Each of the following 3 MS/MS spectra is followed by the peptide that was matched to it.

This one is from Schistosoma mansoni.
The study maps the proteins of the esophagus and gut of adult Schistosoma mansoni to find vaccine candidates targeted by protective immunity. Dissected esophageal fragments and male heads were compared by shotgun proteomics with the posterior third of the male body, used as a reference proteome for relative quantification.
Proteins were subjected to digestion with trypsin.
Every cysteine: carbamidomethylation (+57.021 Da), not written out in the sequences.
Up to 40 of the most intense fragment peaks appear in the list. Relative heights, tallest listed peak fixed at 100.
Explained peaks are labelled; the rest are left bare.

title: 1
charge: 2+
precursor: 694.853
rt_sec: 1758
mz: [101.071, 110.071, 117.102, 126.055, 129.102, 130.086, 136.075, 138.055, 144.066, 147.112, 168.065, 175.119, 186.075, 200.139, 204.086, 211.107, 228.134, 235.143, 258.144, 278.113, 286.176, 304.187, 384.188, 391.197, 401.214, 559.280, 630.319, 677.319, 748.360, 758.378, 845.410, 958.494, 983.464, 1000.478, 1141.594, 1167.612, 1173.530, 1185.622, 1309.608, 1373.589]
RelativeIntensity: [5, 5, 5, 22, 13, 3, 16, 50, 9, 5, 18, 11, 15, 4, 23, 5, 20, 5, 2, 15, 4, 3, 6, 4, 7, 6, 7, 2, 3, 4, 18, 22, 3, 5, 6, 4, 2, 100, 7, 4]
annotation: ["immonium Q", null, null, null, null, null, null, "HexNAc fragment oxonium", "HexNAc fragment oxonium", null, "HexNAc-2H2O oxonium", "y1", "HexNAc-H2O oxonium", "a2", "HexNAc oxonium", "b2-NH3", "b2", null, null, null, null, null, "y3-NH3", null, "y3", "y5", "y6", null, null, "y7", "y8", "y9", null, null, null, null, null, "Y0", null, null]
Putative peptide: VQISQAGTPER with O-linked sugar of composition HexNAc1 (+203.079 Da); the site is not settled 90%

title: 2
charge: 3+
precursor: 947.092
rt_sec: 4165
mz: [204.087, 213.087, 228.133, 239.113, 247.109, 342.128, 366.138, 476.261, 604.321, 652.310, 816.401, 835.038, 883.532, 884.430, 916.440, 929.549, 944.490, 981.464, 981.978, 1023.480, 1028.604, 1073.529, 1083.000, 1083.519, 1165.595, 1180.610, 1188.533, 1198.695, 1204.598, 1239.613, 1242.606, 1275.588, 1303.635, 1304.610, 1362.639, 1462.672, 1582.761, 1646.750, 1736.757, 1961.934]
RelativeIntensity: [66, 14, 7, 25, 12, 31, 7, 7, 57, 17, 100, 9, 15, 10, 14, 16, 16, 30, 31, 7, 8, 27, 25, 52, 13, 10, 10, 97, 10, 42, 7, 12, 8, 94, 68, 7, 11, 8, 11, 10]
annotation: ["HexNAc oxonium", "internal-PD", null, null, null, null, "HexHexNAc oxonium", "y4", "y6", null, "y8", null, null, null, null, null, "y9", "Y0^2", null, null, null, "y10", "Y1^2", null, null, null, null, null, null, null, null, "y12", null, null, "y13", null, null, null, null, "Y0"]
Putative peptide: ILCNVSSDEKPDGAGPFR plus an N-glycan near 876 Da; its composition is open, taking the precursor as the M+1 isotope peak 90%

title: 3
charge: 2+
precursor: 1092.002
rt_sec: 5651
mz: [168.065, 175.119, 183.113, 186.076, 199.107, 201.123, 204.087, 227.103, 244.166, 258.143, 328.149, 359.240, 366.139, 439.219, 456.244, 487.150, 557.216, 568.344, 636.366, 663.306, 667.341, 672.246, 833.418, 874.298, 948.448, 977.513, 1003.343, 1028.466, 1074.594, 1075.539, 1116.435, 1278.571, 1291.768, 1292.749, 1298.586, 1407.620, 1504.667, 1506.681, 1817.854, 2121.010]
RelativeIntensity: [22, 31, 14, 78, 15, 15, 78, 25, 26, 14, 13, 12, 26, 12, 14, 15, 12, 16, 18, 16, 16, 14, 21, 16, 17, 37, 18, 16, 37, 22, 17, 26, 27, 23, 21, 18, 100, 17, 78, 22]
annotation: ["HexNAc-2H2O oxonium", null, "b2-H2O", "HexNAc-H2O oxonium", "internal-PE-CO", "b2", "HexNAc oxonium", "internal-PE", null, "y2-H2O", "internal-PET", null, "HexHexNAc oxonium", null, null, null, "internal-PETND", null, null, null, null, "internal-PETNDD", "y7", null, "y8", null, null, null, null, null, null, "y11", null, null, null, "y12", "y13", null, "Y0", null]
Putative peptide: VTIPETNDDSDEILEK + O-linked sugar of composition HexNAc1Hex1 (+365.132 Da) (site open) 90%